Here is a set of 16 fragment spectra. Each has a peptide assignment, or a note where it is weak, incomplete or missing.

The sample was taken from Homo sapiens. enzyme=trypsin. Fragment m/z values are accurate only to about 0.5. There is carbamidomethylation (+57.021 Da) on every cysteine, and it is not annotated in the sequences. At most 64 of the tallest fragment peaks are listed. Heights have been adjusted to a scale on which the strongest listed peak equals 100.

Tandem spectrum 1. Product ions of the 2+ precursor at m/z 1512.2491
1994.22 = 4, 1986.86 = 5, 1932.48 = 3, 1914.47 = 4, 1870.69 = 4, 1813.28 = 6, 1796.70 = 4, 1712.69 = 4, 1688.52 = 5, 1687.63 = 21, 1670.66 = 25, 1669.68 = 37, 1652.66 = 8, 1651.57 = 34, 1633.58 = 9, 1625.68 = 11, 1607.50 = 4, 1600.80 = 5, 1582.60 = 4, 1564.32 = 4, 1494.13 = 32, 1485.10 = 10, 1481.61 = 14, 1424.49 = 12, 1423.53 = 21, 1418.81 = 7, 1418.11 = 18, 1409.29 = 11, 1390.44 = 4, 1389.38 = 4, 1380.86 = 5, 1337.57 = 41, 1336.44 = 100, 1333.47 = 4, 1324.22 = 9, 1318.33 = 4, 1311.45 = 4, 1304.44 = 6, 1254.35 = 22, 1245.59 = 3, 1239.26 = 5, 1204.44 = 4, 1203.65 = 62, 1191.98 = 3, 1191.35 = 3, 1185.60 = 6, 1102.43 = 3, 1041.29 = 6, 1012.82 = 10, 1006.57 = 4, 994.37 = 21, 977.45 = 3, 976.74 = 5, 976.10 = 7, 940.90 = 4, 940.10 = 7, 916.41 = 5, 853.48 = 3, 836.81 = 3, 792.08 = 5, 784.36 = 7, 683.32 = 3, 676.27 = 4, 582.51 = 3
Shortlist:
1. TSGLGTTPSPIPTTSTTSPPTTSTTSASTASK, 0.99
Matched intensity: 68%
Residues whose order the peaks leave open: T1-S2, G3-G5, P8-I11, P12-T14, P20-T21, T24-K32
Fragment matches:
853.48 y9
940.10 y10
1041.29 y11
1239.26 y13
1336.44 y14
1423.53 y15
1625.68 y17
1712.69 y18
1006.57 y21++
1203.65 y25++
1254.35 y26++
1304.44 y27++
1418.11 y30++
1311.45 b14
1600.80 b17
1687.63 b18
1607.50 y17-H2O
1796.70 y19-NH3
1324.22 y28-H2O++
1409.29 y30-H2O++
784.36 b9-H2O
994.37 b11-H2O
1481.61 b16-H2O
1582.60 b17-H2O
1669.68 b18-H2O
1337.57 y14 M+1
1424.49 y15 M+1
1670.66 b18-H2O M+1
1688.52 b18 M+1

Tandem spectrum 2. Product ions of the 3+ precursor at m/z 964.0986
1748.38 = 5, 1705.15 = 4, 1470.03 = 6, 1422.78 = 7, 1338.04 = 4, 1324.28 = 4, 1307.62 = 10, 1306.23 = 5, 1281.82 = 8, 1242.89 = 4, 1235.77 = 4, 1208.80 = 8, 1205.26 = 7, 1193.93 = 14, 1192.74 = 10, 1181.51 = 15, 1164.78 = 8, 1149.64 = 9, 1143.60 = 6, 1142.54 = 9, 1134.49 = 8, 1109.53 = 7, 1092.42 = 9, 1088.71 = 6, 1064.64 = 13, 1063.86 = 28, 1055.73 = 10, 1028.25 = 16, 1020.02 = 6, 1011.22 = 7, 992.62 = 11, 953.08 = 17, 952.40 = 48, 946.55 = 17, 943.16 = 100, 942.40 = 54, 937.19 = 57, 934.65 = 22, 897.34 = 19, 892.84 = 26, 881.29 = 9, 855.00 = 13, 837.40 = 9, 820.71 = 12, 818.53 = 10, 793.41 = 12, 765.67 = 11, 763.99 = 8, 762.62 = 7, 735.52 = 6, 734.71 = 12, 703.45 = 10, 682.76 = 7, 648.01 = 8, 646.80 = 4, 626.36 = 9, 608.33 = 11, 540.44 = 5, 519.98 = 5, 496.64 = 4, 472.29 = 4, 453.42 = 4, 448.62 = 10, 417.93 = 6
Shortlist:
1. TNNAQNGHLLEDDYYSPHGM(ox)LANGSR, 0.90
Matched intensity: 21%
Residues whose order the peaks leave open: T1-N2, N3-Q5, N6-H8, L10-E11, P17-R26
Fragment matches:
1055.73 y10
1142.54 y11
648.01 y17+++
1181.51 y21++
892.84 y24+++
837.40 b8
1192.74 b11
1307.62 b12
1422.78 b13
793.41 b14++
626.36 b6-NH3
1306.23 b24-H2O++
1164.78 a11
1063.86 b10 or b19++
1143.60 y11 M+1

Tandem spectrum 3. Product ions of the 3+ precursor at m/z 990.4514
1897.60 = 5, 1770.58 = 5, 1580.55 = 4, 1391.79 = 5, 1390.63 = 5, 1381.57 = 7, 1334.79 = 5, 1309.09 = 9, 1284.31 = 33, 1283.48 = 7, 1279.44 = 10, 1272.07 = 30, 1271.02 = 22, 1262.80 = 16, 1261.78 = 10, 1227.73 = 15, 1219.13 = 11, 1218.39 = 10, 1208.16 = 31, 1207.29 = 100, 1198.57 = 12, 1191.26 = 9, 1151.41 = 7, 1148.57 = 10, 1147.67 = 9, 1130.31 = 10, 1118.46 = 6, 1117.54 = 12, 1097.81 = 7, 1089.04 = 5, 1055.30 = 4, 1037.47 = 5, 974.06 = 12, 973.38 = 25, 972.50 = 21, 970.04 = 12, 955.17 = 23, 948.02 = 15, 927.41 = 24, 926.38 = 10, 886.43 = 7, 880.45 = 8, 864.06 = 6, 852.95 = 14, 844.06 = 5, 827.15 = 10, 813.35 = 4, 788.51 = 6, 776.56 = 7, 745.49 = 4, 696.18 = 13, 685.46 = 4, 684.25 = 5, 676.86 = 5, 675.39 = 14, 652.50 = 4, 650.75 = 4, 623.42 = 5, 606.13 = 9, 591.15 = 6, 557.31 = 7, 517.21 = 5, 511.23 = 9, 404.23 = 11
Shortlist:
1. VTEVQPGDQYSM(ox)EVQDENQTSAITQR, 0.90
Matched intensity: 39%
Residues whose order the peaks leave open: V1-V4, P6-G7, D8-Y10, S11-E13, Q15-D16, E17-Q19, S21-A22, T24-R26
Fragment matches:
404.23 y3
517.21 y4
675.39 y6
776.56 y7
1147.67 y10
1390.63 y12
696.18 y12++
745.49 y13++
927.41 y16++
1130.31 y19++
1207.29 y21++
1271.02 y22++
557.31 b5
1117.54 b10
1097.81 b19++
1283.48 b23++
886.43 y8-H2O
1262.80 y11 or y22-NH3++
1118.46 b10 M+1
1391.79 y12 M+1

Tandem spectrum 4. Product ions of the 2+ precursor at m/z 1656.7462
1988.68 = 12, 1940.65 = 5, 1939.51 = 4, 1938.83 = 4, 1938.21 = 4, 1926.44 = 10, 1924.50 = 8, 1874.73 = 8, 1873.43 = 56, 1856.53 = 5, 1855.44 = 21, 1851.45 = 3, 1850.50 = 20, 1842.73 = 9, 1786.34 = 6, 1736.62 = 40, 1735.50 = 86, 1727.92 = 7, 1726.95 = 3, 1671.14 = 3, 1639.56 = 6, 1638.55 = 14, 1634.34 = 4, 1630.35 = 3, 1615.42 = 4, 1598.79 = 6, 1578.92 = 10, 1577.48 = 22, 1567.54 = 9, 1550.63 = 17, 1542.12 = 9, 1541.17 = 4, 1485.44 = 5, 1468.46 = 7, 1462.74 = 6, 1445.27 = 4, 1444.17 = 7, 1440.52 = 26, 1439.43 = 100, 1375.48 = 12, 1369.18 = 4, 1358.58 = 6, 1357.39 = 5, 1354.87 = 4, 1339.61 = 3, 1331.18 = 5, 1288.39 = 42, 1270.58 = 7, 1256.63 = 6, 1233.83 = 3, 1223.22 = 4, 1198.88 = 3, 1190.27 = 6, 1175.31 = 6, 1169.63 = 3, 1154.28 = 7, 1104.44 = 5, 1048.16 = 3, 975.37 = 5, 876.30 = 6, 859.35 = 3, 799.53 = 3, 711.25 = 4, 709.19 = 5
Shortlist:
1. FTEQVEAAVEALSSDPAQPM(ox)DENEFIDASR, 0.90
Matched intensity: 55%
Residues whose order the peaks leave open: F1-A8, P19-R30
Fragment matches:
1439.43 y12
1567.54 y13
1638.55 y14
1735.50 y15
1850.50 y16
876.30 b8
975.37 b9
1104.44 b10
1175.31 b11
1288.39 b12
1375.48 b13
1577.48 b15
1357.39 b13-H2O
1440.52 y12 M+1
1639.56 y14 M+1
1736.62 y15 M+1
1851.45 y16 M+1

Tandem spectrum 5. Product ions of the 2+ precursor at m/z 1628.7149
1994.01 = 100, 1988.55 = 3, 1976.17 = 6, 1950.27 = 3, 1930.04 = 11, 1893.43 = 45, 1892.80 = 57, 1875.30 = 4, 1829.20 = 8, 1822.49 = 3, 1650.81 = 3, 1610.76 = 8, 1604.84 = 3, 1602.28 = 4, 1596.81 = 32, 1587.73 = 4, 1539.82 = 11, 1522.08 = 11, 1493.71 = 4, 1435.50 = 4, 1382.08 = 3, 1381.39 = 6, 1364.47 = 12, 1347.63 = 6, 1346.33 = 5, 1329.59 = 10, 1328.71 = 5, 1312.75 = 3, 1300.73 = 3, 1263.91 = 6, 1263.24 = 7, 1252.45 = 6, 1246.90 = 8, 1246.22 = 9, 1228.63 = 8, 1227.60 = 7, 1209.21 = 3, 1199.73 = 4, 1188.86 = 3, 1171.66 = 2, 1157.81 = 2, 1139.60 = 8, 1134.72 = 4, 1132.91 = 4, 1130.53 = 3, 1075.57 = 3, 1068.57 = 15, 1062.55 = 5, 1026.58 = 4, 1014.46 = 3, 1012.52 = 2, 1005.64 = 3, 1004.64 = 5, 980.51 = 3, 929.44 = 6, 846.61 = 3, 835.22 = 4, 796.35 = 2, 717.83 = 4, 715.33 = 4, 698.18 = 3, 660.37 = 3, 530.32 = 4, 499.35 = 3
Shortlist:
1. SM(ox)ANEANSEEAITPQQSAELASM(ox)ELNESSR, 0.60
Fragment matches:
1068.57 y9
1139.60 y10
1252.45 y11
1539.82 y14
1892.80 y17
1994.01 y18
1364.47 b13
1650.81 y15-NH3
1062.55 b10-NH3
1246.22 b12-NH3
1347.63 b13-NH3

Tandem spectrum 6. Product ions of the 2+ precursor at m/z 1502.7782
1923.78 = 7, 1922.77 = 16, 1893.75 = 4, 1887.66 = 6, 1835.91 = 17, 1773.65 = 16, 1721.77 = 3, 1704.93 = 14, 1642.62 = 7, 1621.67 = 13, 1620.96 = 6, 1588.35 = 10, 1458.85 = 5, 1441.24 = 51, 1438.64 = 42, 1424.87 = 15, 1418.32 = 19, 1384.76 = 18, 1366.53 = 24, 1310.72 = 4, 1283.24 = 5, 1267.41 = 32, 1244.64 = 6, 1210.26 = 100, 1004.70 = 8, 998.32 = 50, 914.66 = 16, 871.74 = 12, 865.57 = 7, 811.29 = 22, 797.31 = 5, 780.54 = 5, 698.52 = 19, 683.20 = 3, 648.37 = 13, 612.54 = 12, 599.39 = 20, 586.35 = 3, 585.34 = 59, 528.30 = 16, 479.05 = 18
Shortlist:
1. GLTQADPSLDPTSTPVDNLAAEILPAELR, 0.90
Matched intensity: 54%
Residues whose order the peaks leave open: G1-A5, S8-D10, P11-S13, P15-V16, D17-L19, A20-I23, P25-R29
Fragment matches:
585.34 y5
698.52 y6
1424.87 y13
1620.96 y15
1721.77 y16
1210.26 y23++
1267.41 y24++
683.20 b7
998.32 b10
1384.76 b14
1922.77 b19
1704.93 y16-NH3
865.57 b9-H2O
1366.53 b14-H2O
811.29 y7 or y15++
1923.78 b19 M+1

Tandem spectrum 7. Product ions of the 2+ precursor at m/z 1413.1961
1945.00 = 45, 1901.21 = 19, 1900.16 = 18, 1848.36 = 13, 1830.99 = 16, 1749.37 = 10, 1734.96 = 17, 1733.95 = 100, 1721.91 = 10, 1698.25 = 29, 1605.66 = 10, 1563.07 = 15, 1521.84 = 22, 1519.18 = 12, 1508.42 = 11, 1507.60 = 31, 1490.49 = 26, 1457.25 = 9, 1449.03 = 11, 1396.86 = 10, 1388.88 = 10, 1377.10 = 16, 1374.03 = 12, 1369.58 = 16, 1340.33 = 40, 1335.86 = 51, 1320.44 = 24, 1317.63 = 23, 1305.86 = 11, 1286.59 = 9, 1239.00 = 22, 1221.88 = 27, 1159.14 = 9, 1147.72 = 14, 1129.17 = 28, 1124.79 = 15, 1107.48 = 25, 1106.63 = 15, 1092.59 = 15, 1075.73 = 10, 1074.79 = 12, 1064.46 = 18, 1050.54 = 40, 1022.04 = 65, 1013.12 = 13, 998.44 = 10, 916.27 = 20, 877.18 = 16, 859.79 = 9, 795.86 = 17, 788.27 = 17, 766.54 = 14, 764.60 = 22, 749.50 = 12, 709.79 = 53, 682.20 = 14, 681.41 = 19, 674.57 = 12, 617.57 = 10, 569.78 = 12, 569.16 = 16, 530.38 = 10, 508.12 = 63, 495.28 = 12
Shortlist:
1. GEGEQLLGPPNPEGDNPESITSVFITK, 0.90
Matched intensity: 35%
Residues whose order the peaks leave open: G1-E2, G3-P9, P10-N11, P12-E13, G14-D15, E18-V23, F24-K27
Fragment matches:
508.12 y4
1124.79 y10
1221.88 y11
1335.86 y12
1507.60 y14
1733.95 y16
1945.00 y18
1320.44 y25++
1092.59 b11
766.54 b8-H2O
1064.46 a11
1106.63 y10-H2O or y21++
1830.99 b18 or y17-NH3
1508.42 y14 M+1
1734.96 y16 M+1

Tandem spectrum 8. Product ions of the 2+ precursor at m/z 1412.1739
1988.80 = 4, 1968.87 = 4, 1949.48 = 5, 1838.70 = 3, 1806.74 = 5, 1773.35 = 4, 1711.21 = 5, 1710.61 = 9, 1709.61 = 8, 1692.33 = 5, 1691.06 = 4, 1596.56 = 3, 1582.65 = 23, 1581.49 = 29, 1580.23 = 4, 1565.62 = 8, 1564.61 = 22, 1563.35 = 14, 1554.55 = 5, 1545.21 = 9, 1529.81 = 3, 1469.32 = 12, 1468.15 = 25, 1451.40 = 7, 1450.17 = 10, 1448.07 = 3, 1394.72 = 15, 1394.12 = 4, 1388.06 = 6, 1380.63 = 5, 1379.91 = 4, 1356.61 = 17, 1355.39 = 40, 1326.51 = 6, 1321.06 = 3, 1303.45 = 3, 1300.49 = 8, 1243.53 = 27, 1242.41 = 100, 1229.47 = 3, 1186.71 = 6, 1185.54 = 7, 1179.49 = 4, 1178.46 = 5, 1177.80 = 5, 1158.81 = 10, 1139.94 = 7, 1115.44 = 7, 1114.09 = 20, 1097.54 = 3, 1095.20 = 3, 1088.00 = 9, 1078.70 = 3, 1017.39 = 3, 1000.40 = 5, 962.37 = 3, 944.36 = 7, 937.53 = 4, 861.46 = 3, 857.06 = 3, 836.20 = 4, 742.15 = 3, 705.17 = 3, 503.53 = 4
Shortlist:
1. YTEISFDEQNQIIGANM(ox)STYLLEK, 0.90
Matched intensity: 58%
Residues whose order the peaks leave open: Y1-I4, F6-E8, Q9-N10, Q11-I13, M17-K24
Fragment matches:
1000.40 y8
1114.09 y9
1185.54 y10
1242.41 y11
1596.56 y14
1838.70 y16
1115.44 y19++
1158.81 y20++
1581.49 b13
1709.61 b15
836.20 y7-NH3
1095.20 b9-H2O
1563.35 b13-H2O
1564.61 b13-NH3
1806.74 b16-NH3
1355.39 b11 or y12
1186.71 y10 M+1
1243.53 y11 M+1
1565.62 b13-NH3 M+1
1582.65 b13 M+1

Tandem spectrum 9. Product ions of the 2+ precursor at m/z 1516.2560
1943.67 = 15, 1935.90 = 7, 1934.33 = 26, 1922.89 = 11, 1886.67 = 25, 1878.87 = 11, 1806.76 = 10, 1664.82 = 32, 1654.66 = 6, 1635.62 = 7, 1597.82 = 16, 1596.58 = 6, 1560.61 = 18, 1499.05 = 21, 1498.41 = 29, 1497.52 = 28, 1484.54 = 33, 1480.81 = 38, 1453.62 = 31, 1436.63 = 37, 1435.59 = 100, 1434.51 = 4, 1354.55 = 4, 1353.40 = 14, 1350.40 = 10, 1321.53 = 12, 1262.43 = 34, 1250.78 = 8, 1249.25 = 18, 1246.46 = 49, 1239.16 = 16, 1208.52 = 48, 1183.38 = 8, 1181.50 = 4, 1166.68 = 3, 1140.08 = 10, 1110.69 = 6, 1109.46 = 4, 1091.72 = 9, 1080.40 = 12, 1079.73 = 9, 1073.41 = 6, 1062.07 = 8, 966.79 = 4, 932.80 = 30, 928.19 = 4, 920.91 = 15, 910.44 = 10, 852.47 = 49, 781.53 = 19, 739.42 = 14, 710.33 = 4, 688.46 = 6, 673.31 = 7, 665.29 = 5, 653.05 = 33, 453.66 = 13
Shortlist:
1. GQSALVGSSYM(ox)SALEVGGLVGSIAAGYLSDR, 0.85
Matched intensity: 41%
Residues whose order the peaks leave open: G1-S8, S9-E15, G21-I23, Y27-R31
Fragment matches:
653.05 y5
710.33 y6
781.53 y7
852.47 y8
1109.46 y11
1208.52 y12
1321.53 y13
1435.59 y15
1166.68 y23++
1497.52 b15
1596.58 b16
1922.89 b20
1080.40 b11-NH3
1350.40 b14-H2O
1635.62 b17-H2O
1806.76 b19-NH3
1436.63 y15 M+1
1498.41 b15 M+1

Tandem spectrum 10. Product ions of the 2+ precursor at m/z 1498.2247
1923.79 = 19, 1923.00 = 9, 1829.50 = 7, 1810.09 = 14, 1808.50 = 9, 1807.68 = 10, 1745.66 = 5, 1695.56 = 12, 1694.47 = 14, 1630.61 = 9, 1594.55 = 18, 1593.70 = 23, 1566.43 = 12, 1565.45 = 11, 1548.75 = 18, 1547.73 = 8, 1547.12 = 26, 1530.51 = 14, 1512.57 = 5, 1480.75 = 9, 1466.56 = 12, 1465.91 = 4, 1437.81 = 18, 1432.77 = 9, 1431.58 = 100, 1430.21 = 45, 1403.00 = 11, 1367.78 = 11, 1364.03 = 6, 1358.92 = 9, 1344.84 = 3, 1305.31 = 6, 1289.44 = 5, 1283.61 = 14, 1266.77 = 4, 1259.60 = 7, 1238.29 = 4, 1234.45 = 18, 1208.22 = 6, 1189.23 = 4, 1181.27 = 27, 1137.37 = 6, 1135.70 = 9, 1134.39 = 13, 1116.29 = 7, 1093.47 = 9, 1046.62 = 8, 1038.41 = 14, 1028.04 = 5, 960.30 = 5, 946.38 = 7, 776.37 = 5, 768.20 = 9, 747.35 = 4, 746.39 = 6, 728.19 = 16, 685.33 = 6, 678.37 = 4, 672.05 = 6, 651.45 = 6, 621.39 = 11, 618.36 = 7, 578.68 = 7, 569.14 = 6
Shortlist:
1. SM(ox)TSVLEPVLDLTYPVTSM(ox)FTGSAFNR, 0.90
Matched intensity: 30%
Residues whose order the peaks leave open: S1-L6, E7-V9, L10-D11, P15-V16, T17-R27
Fragment matches:
1234.45 y11
1430.21 y13
1593.70 y14
1694.47 y15
1807.68 y16
1181.27 y21++
960.30 b9
1565.45 b14
1283.61 b12-H2O
1547.73 b14-H2O
1566.43 b14 M+1
1594.55 y14 M+1
1695.56 y15 M+1
1808.50 y16 M+1

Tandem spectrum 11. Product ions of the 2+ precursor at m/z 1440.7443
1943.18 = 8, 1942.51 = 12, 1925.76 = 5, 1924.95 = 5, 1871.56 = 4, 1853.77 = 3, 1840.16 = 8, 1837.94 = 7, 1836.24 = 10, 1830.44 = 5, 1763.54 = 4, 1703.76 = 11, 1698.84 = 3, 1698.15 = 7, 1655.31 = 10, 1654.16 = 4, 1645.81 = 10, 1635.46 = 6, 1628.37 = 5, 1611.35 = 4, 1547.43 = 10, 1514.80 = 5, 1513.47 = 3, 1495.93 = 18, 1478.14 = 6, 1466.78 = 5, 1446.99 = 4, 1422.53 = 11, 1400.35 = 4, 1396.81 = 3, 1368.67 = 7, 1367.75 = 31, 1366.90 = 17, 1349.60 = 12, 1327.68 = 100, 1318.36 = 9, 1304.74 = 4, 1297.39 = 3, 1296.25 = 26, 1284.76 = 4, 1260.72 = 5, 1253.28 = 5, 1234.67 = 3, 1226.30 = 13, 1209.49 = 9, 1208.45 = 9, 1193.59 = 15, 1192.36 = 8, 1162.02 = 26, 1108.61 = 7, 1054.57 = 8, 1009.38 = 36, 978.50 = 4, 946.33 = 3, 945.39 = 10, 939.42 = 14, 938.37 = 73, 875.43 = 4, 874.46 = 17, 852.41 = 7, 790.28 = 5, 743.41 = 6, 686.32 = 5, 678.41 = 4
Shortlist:
1. LIPFSPAVNTSVSTVASTVAPM(ox)YAGDLR, 0.90
Matched intensity: 52%
Residues whose order the peaks leave open: P3-S5, P6-V12, S13-T14, A16-T18, P21-R28
Fragment matches:
938.37 y8
1009.38 y9
1108.61 y10
1367.75 y13
1466.78 y14
1162.02 y23++
1327.68 y26++
1226.30 b12
1943.18 b20
1192.36 y11-NH3
1349.60 y13-H2O
1208.45 b12-H2O
1396.81 b14-H2O
1495.93 b15-H2O
1853.77 b19-H2O
1209.49 y11 or b12-NH3
1368.67 y13 M+1

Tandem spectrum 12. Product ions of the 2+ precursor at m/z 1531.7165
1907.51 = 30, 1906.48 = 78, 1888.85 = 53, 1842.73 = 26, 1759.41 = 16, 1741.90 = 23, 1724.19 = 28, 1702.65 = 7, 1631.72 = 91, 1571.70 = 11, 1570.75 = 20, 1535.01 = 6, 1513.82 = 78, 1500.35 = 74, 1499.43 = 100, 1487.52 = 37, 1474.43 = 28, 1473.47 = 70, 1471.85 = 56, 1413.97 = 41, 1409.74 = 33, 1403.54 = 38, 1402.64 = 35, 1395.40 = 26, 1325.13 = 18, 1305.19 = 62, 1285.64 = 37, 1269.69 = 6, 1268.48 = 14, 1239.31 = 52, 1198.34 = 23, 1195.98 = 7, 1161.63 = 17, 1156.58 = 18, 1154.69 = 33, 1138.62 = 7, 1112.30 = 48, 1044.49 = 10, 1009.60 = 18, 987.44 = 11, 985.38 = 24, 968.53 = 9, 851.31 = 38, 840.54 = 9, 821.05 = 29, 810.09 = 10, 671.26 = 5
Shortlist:
1. SGPEYASFFAVM(ox)GASAAM(ox)VFSALGAAYGTAK, 0.90
Matched intensity: 34%
Residues whose order the peaks leave open: S1-F8, F9-M12, S15-A16, M18-F20, S21-A22, L23-K31
Fragment matches:
851.31 y9
1009.60 y11
1402.64 y14
1473.47 y15
1631.72 y17
1702.65 y18
1759.41 y19
1112.30 y23++
821.05 b8-H2O
1403.54 a14
1156.58 y12 or b11
1906.48 y20 or b19
1474.43 y15 M+1

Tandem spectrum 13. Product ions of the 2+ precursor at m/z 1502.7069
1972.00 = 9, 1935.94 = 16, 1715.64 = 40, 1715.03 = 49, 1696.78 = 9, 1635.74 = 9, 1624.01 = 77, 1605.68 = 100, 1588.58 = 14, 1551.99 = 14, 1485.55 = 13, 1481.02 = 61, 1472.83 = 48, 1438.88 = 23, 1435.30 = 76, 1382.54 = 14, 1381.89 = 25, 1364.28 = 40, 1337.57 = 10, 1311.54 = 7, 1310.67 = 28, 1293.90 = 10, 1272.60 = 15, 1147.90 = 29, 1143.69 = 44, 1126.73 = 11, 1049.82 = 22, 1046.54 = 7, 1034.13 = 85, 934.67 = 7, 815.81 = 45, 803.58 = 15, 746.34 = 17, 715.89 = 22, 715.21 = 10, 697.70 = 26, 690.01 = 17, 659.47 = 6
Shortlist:
1. ENIDIEAFDNEYGIAYNSLSSEILER, 0.90
Matched intensity: 33%
Residues whose order the peaks leave open: E1-E11, G13-I14, S18-S20, E22-R26
Fragment matches:
659.47 y5
746.34 y6
1147.90 y10
1310.67 y11
1381.89 y12
1551.99 y14
1715.03 y15
1624.01 b14
1972.00 b17
1293.90 y11-NH3
697.70 b6-NH3
1143.69 b10-H2O
1272.60 b11-H2O
1311.54 y11 M+1

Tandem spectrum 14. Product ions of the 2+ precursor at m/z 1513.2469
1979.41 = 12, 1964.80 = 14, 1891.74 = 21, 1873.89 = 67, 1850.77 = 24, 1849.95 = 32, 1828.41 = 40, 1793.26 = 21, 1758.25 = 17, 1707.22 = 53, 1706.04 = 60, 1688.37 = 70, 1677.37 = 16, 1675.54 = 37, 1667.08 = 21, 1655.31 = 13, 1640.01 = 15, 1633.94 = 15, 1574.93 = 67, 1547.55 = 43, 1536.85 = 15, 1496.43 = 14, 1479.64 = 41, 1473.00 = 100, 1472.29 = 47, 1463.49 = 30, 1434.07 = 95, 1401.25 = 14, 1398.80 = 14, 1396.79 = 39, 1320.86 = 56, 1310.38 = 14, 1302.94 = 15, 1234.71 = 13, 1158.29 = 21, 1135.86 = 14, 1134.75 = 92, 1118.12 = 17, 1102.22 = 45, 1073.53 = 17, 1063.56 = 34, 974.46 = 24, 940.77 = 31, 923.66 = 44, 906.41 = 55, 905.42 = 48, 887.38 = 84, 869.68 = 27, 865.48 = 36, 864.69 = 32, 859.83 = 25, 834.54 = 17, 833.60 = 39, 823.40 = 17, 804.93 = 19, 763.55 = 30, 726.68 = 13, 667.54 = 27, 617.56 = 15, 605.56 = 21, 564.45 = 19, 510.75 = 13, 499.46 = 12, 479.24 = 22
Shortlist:
1. SM(ox)SETGTAAAPGVSSELLSVAAQTLLSSDTK, 0.90
Matched intensity: 36%
Residues whose order the peaks leave open: S1-A10, P11-V13, S14-E16, S19-V20, A22-Q23, L25-K31
Fragment matches:
763.55 y7
864.69 y8
1063.56 y10
1134.75 y11
1320.86 y13
1434.07 y14
1849.95 y18
923.66 b10
1479.64 b16
1706.04 b18
1302.94 y13-H2O
905.42 b10-H2O
1574.93 b17-H2O
1135.86 y11 M+1
1707.22 b18 M+1
1850.77 y18 M+1

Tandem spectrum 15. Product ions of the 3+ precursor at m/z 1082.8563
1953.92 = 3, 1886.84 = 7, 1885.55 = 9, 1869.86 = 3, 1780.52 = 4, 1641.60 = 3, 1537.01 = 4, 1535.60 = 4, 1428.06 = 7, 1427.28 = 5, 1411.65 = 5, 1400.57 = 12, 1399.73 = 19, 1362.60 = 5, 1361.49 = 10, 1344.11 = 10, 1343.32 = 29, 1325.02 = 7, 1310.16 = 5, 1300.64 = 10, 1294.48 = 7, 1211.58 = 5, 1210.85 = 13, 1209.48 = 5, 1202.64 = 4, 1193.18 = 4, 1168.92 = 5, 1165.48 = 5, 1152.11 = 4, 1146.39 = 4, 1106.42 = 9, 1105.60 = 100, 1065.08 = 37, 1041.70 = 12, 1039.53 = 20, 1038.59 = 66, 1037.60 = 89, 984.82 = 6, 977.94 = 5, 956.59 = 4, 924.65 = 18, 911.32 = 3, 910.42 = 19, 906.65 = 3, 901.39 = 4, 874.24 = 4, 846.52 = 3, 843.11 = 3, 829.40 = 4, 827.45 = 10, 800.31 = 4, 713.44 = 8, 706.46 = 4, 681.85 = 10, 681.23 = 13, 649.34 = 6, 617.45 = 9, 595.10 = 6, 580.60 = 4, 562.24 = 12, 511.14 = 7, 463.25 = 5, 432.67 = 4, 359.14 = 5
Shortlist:
1. AGPPAPAPPAPIPPPAPSQSSPPEQPQSM(ox)EM(ox)R, 0.90
Matched intensity: 38%
Residues whose order the peaks leave open: A1-A5, P6-A7, P9-A10, P11-I12, P13-A16, P17-Q19, P22-Q25, P26-M31
Fragment matches:
910.42 y7
1361.49 y11
681.23 y11++
1535.60 y13
1210.85 y22++
1294.48 y24++
1343.32 y25++
1427.28 y27++
562.24 b7
827.45 b10
1037.60 b12
1399.73 b16
1537.01 b31++
1300.64 a15
924.65 y16++ or b11
911.32 y7 M+1
1362.60 y11 M+1
1400.57 b16 M+1

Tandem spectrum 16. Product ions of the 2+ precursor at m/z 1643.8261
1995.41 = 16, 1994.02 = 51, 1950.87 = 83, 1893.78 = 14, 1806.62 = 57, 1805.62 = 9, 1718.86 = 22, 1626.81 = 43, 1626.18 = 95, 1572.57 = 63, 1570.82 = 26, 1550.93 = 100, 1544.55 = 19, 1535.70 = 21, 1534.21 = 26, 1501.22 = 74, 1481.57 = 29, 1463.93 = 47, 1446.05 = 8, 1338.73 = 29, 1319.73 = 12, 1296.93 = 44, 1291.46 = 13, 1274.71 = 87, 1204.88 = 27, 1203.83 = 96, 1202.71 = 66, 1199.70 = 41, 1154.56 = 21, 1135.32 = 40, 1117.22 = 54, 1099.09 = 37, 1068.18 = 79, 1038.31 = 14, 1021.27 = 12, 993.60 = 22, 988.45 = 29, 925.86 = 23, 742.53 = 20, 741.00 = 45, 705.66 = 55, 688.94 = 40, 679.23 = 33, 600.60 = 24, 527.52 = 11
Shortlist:
1. VSTSPVGLPSIDPSGSSPSSSSAPLASFSGIPGTR, 0.60
Fragment matches:
1202.71 y12
1718.86 y18
1805.62 y19
1550.93 y33++
741.00 b8
1038.31 b11
1481.57 b16
1135.32 b12-H2O
1319.73 b14-H2O